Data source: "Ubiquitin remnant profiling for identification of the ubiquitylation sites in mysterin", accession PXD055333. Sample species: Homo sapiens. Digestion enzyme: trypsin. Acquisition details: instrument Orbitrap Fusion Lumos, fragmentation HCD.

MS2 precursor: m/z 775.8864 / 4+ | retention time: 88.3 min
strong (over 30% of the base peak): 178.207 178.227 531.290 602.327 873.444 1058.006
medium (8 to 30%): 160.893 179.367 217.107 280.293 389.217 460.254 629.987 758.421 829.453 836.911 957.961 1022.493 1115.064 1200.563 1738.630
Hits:
1) MK[+114.0429]GLALEAESELERQDEALDGVAAAVDR, very likely, 90%
Monoisotopic mass: 3099.5143 Da; Precursor mass error: +0.7 ppm; Bond coverage: 10 of 27; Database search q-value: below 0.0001; Source protein: Synaptosomal-associated protein 47 (SNAP47, Q5SQN1); Residues: 421-448; Species: Homo sapiens; Precursor neutral mass: 3099.516 Da; Order not shown by the fragments: M1-D16, V26-R28
Fragment ions: 602.33 = y6+; 1058.01 = b18++; 873.44 = y9+; 531.29 = y5+; 460.25 = y4+; 1022.49 = b17++; 758.42 = y8+; 1200.56 = b21++; 389.22 = y3+; 957.96 = b16++